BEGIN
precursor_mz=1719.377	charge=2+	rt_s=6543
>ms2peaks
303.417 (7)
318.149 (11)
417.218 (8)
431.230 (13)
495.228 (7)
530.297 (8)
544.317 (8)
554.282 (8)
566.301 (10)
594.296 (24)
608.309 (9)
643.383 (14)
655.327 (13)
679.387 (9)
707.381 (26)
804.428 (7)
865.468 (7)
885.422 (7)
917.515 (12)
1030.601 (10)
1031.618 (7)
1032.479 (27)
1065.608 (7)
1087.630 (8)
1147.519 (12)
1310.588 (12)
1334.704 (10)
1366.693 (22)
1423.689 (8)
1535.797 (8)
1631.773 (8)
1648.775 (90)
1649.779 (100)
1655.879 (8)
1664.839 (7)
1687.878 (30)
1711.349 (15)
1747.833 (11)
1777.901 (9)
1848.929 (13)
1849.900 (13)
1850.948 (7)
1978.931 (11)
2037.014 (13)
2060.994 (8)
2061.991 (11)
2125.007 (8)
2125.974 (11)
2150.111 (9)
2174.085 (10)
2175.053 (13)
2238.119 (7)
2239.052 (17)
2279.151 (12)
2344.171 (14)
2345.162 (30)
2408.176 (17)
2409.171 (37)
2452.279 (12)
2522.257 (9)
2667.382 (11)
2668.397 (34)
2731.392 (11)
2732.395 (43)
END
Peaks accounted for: y3 +NQR = 417.218 | y4 +H = 554.282 | y5 +T = 655.327 | y7 +TE = 885.422 | y8 +F = 1032.479 | y9 +D = 1147.519 | y10 +Y = 1310.588 | y13 +PQL = 1648.775 | y14 +V = 1747.833 | y17 +M[Oxidation]ET = 2125.007 | y20 +GII = 2408.176 | y23 +PLI = 2731.392 | b3 +VAM[Oxidation] = 318.149 | b4 +L = 431.230 | b5 +Y = 594.296 | b6 +L = 707.381 | b7 +P = 804.428 | b8 +L = 917.515 | b9 +I = 1030.601 | b10 +G = 1087.630 | y13-NH3 = 1631.773 | y20-CH4SO = 2344.171 | y23-CH4SO = 2667.382 | b5-CH4SO = 530.297 | b6-CH4SO = 643.383 | a5 = 566.301 | a6 = 679.387 | int(AM[Oxidation]LY) = 495.228 | y13 isotope = 1649.779 | y20-CH4SO isotope = 2345.162 | y20 isotope = 2409.171
Potential peptides:
#1 VAM[Oxidation]LYLPLIGIIM[Oxidation]ETVPQLYDFTETHNQR (confidence 99%)
Mods: oxidation on M3 and oxidation on M13
Monoisotopic mass: 3436.7411 Da
Matched intensity: 58%
Bonds covered: 18 of 28
Precursor neutral mass: 3436.739 Da

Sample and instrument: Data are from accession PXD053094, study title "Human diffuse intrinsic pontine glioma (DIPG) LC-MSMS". Organism: Homo sapiens. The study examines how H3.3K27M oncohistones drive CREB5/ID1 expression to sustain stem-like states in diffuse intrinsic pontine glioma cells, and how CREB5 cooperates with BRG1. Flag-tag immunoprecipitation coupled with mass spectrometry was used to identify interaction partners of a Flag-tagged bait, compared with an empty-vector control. Recorded for this sample: material: anti-Flag immunoprecipitate from whole-cell lysate; extract: Flag affinity pull-down, SDS-PAGE gel bands. Digestion was done with trypsin. Instrument used: Q Exactive HF. Fragmentation used: HCD.